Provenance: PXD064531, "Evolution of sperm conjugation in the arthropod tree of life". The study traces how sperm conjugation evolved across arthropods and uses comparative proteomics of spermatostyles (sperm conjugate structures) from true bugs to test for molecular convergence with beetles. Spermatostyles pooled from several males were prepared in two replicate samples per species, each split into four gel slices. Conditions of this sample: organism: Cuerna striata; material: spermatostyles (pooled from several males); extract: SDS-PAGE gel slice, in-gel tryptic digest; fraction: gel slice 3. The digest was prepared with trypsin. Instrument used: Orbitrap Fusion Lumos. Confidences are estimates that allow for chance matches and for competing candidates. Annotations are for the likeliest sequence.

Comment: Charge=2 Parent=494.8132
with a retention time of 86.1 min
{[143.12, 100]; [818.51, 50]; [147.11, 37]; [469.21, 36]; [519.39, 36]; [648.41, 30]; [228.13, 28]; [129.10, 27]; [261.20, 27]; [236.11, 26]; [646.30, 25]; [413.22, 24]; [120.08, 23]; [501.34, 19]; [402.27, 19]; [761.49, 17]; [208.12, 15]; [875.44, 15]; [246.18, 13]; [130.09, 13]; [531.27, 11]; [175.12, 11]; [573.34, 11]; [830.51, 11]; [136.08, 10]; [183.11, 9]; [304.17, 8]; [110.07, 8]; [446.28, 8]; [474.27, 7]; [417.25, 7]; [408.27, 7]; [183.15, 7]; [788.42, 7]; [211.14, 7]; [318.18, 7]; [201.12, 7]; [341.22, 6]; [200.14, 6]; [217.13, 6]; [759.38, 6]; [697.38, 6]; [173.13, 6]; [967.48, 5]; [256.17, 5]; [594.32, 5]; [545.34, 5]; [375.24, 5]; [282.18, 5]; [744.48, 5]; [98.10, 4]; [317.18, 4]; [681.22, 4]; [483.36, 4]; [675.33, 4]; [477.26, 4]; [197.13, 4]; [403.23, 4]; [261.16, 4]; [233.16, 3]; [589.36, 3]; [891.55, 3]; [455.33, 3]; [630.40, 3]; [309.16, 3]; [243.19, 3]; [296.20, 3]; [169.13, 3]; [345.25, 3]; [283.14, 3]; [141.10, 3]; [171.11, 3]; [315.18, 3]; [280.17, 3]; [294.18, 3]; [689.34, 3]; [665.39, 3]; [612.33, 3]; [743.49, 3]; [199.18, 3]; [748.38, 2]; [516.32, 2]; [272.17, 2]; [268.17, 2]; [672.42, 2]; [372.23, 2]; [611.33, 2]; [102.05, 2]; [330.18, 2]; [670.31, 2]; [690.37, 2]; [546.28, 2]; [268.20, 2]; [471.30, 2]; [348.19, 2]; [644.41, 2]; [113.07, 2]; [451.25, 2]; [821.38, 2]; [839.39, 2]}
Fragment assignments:
147.11 y1
246.18 y2
345.25 y3
402.27 y4
501.34 y5
648.41 y6
761.49 y7
818.51 y8
171.11 b1
228.13 b2
341.22 b3
129.10 y1-18
130.09 y1-17
143.12 a1
200.14 a2
256.17 int. VGV
304.17 int. FVG
318.18 int. GLF
403.23 int. FVGV
417.25 int. GLFV
120.08 imm F
Peptide call: [+57.0215]-LGLFVGVVK
ID confidence: 85%
Formula: C48H81N11O11
Calculated mass: 987.6117 Da
Bonds covered: 8 of 8
From protein: MICOS complex subunit MIC13 (g.11060, A0A1B6GB62)
Position in protein: 104-112
Order not shown by the fragments: none